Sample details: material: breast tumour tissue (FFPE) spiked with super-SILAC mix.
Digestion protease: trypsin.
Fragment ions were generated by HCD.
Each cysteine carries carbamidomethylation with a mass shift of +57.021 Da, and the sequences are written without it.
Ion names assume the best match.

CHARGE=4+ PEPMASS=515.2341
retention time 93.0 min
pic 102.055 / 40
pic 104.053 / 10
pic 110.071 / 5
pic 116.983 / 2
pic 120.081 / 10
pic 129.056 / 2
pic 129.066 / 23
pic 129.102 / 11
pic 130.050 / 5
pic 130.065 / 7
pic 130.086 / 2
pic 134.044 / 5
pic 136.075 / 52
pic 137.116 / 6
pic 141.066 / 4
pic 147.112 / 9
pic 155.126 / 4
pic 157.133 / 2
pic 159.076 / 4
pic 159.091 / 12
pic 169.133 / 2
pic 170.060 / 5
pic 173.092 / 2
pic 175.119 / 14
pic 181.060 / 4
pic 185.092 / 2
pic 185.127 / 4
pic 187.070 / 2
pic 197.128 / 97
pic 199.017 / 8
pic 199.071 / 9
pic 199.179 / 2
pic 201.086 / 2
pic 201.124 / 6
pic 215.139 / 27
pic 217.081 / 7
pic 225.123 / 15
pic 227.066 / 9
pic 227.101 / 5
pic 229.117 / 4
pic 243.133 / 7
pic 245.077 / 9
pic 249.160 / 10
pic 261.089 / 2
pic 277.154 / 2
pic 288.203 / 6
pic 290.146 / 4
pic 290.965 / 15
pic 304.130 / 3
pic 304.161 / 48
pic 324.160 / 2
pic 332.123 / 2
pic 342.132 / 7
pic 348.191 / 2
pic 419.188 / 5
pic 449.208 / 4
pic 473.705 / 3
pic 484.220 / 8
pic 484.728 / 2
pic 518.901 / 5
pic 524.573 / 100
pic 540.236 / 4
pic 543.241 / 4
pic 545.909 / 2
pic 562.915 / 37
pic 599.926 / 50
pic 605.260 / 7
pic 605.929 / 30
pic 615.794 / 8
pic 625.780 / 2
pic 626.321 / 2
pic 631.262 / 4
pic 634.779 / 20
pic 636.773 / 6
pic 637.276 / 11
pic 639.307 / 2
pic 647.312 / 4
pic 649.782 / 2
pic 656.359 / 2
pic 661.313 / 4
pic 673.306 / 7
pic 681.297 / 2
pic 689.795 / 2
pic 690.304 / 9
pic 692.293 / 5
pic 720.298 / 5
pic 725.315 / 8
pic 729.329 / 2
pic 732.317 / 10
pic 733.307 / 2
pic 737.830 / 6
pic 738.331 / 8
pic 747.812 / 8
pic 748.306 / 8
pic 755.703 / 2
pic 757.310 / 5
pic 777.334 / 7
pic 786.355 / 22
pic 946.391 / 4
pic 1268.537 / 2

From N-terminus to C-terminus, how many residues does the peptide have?
16 residues.

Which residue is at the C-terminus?
Arginine (R)

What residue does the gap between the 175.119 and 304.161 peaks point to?
The gap comes to 129.042. The residue that fits is glutamate (E), residue mass 129.043.

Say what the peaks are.
mz,ion
175.119,y1+
304.161,y2+
419.188,y3+
720.298,y5+
946.391,y7+
615.794,y9++
673.306,y10++
449.208,y10+++
737.830,y11++
786.355,y12++
524.573,y12+++
562.915,y13+++
605.929,y14+++
243.133,b2+
225.123,b2-H2O+
102.055,a1+
215.139,a2+
626.321,internal PEDRK
159.091,imm. W
738.331,y11++ isotope

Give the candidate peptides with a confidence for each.
EIEDPEDRKPEDWDER, high

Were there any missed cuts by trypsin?
1 altogether: after R8.

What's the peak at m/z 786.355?
The peak at m/z 786.355 is assigned to y12++, which represents the last 12 residues (PEDRKPEDWDER), charge 2+.

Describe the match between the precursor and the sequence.
The error is +4.8 ppm, given a calculated m/z of 515.2316.

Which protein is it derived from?
Calnexin (CANX, P27824), residues 275 to 290.